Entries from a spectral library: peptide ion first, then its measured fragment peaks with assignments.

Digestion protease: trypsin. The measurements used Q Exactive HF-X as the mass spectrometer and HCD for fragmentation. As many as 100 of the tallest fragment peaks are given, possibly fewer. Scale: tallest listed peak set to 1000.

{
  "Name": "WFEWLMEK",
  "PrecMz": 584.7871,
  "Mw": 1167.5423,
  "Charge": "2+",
  "peak_list": [[102.057,69,"imm E"],[104.054,59,"imm M"],[120.082,265,"imm F"],[129.104,130,"y(1)-H2O"],[130.067,356],[130.088,126,"y(1)-NH3"],[132.083,241],[141.104,57],[147.115,185,"y(1)"],[159.094,1000,"imm W"],[159.116,70],[169.062,43],[170.062,392],[173.131,68],[175.122,40],[183.116,44],[185.167,60],[187.073,101],[187.090,50],[187.110,67],[190.071,40],[201.126,57],[213.162,42],[215.142,77],[233.097,42],[234.130,220],[240.137,55],[243.138,165],[244.115,77],[254.152,56],[258.149,151,"y(2)-H2O"],[261.094,65],[261.140,102],[276.160,177,"y(2)"],[277.122,40],[282.150,39],[289.137,568],[300.915,87],[300.959,81],[303.181,58],[306.164,478,"a(2)"],[316.134,82],[317.132,154],[334.158,118,"b(2)"],[337.140,98],[341.186,44],[351.170,98],[369.182,74],[374.178,65,"LME internal"],[407.201,425,"y(3)"],[411.210,68,"EWL-H2O internal"],[419.105,47],[425.082,74],[425.140,44],[429.154,40],[429.219,121,"EWL internal"],[440.245,48],[441.248,51],[445.743,36],[446.175,48],[450.238,40],[463.205,124,"b(3)"],[475.152,139],[479.735,86],[488.740,49],[493.163,35],[511.265,67],[520.157,67],[520.287,254,"y(4)"],[538.167,48],[539.760,38],[541.284,48],[548.148,65],[562.276,101],[566.166,285],[567.283,76],[576.282,144],[576.776,48],[604.260,88],[628.326,171],[629.326,209],[632.834,45],[689.311,36],[706.366,282,"y(5)"],[707.359,81],[741.408,73],[742.411,110],[787.407,74],[817.405,136,"y(6)-H2O"],[835.413,487,"y(6)"],[847.424,37],[888.482,45],[889.481,114],[891.478,72],[982.483,404,"y(7)"],[1020.508,42],[1021.512,59],[1022.521,99],[1023.500,66],[1151.561,43]]
}
Match confidence: high, 99%

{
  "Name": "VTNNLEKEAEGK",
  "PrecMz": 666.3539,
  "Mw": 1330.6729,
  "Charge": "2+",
  "peak_list": [[110.073,208],[128.108,134],[129.104,561,"y(1)-H2O"],[130.088,167,"y(1)-NH3"],[136.077,84],[147.094,805],[147.114,327,"y(1)"],[167.095,107],[173.131,378,"a(2)"],[175.121,335],[178.063,122],[183.114,112,"b(2)-H2O"],[184.074,123],[186.126,129,"y(2)-H2O"],[187.147,707],[195.090,1000],[201.126,299,"b(2)"],[204.137,939,"y(2)"],[212.069,78],[215.142,193],[226.085,107],[229.096,195],[237.138,204],[243.112,154],[294.184,151],[297.159,123,"b(3)-H2O"],[300.921,164],[301.192,79],[304.166,850],[305.138,164],[306.123,206],[315.169,132,"b(3)"],[319.165,186],[323.150,714],[333.180,114,"y(3)"],[357.227,106],[359.104,392],[365.234,108],[384.191,81],[404.218,183,"y(4)"],[419.195,96],[420.213,228],[429.211,185,"b(4)"],[430.290,96],[445.745,87],[451.030,103],[457.231,94],[466.208,132],[492.266,106],[493.267,170],[494.266,501],[508.250,84],[509.269,104,"y(9)++"],[521.792,80],[533.257,184,"y(5)"],[537.289,91],[542.297,95,"b(5)"],[548.245,88],[551.289,147],[559.788,593],[565.276,177],[566.294,546,"y(10)++"],[595.288,140],[599.783,87],[608.298,112,"y(11)-NH3++"],[616.338,316],[616.818,733,"y(11)++"],[621.804,80],[622.307,82],[634.314,420],[648.308,232],[649.299,281],[657.351,272,"parent-H2O++"],[657.842,367,"parent-NH3++"],[658.328,182],[661.356,229,"y(6)"],[728.370,85],[745.377,101],[772.389,93,"y(7)-H2O"],[780.086,101],[790.401,380,"y(7)"],[825.404,95],[874.422,143],[878.059,88],[890.482,124],[903.485,221,"y(8)"],[912.441,134],[913.452,418],[914.459,552],[928.460,92],[999.520,81,"b(9)"],[1008.477,694],[1010.467,131],[1017.527,165,"y(9)"],[1114.572,207],[1116.519,160],[1126.463,123],[1128.554,160,"b(10)"],[1131.576,250,"y(10)"],[1136.538,109]]
}
Match confidence: high, 99%